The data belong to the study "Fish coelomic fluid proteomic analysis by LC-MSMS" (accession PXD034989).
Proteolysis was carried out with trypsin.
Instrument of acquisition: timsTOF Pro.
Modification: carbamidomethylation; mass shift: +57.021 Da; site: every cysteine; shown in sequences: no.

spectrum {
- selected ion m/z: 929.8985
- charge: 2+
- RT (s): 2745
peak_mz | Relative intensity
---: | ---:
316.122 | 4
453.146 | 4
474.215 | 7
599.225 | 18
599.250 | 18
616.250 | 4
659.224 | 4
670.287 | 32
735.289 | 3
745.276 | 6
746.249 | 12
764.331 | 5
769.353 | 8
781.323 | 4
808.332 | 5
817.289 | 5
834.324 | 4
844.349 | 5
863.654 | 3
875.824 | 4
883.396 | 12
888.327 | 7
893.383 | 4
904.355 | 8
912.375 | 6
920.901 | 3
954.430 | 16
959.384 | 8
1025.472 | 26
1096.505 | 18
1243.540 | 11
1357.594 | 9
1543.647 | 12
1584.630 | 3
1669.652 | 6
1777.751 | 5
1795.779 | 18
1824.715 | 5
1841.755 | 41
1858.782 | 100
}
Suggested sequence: GGSNWNM(+15.99)AAANVACYEK (99%)
Mods: oxidation on M7
Formula: C77H115N23O27S2
Calculated monoisotopic mass: 1857.7774 Da
Error: +2.7 ppm
Bonds covered: 10 of 16
Precursor neutral mass: 1857.782 Da
Peak identities:
mz,ion
316.122,b(4)
453.146,internal CYE
599.225,b(6)-NH3
599.250,y(4)
616.250,b(6)
670.287,y(5)
745.276,b(7)-H2O
746.249,b(7)-NH3
769.353,y(6)
817.289,b(8)-NH3
834.324,b(8)
883.396,y(7)
888.327,b(9)-NH3
920.901,prec-H2O^2
954.430,y(8)
1025.472,y(9)
1096.505,y(10)
1243.540,y(11)
1357.594,y(12)
1543.647,y(13)
1858.782,prec